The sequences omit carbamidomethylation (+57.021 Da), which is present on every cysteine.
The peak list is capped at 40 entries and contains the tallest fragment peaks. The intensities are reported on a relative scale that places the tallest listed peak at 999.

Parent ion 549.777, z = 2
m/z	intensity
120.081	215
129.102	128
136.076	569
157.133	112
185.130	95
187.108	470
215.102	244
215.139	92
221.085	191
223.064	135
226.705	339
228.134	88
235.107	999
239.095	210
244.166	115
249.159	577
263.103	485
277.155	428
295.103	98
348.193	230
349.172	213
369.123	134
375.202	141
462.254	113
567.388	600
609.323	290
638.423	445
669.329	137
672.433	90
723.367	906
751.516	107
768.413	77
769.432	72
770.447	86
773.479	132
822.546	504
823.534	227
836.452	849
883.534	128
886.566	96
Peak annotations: [(235.107, "a(2)"), (723.367, "y(6)"), (836.452, "y(7)"), (263.103, "b(2)"), (609.323, "y(5)"), (348.193, "a(3)"), (120.081, "F immonium"), (349.172, "y(3)"), (375.202, "internal FIN"), (129.102, "y(1)-H2O"), (462.254, "y(4)")]
Proposed peptide: DFINFISDK
Certainty: firm, 99%
Modifications: none | Chemical formula: C51H75N11O16 | Monoisotopic mass: 1097.5393 Da | Explained intensity: 41% | Bonds covered: 5 of 8 | Taxon: Homo sapiens | Neutral mass: 1097.539 Da | Residues whose order the peaks leave open: D1-F2, S7-K9

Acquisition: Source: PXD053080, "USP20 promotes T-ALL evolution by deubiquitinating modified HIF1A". The sample was taken from Homo sapiens. Sample conditions: material: cell lysate immunoprecipitate; genotype: USP20-Flag overexpression; treatment: anti-Flag (USP20-Flag) pull-down. Protease used: trypsin. Tandem mass spectra were obtained on Orbitrap Exploris 480. These are deconvoluted peaks, so an ion of higher charge, the precursor included, can appear at its 1+ m/z.